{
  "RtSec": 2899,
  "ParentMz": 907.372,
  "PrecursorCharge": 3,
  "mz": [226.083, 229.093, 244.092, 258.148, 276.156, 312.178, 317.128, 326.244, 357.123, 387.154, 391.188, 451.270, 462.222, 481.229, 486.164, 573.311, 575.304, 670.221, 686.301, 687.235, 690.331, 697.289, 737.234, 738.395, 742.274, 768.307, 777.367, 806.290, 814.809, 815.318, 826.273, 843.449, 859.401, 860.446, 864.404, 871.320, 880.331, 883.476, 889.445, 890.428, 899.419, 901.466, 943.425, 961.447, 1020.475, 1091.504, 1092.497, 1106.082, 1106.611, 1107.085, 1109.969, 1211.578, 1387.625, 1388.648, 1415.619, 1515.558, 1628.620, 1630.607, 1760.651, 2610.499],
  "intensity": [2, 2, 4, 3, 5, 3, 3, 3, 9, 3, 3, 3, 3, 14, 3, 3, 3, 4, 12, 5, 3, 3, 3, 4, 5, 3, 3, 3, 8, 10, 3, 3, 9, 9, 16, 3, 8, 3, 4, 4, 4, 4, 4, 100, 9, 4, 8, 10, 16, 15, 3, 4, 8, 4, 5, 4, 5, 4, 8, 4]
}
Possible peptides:
1. (-17.03)-QMNENSVTHC(+57.02)SENNMPSSDLADEK, probability 99%
Intensity explained: 56%
Species: Homo sapiens
Interpreted peaks:
  961.447 y_9
  864.404 y_8
  481.229 y_9^2+
  815.318 b_14^2+ M+1
  357.123 b_3
  1092.497 y_10
  880.331 b_15^2+
  814.809 b_14^2+
  1628.620 b_14
  276.156 y_2
  687.235 b_6
  244.092 internal NE
  943.425 y_9-H2O
  670.221 b_6-NH3
  387.154 internal PSSD
  462.222 y_4
  777.367 y_7
  806.290 b_14-NH3^2+
  258.148 y_2-H2O
  391.188 y_3
  575.304 y_5
  486.164 b_4
  690.331 y_6
  871.320 b_15-H2O^2+
  768.307 b_7-H2O
  226.083 internal NE-H2O
  229.093 internal NN

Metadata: Organism(s): Homo sapiens. Sample details: strain: U2OS; treatment: hydroxyurea; time: 24 h; extract: His10-SUMO-2 conjugate purification (denaturing). Proteolysis: trypsin. MS2 fragmentation method: HCD.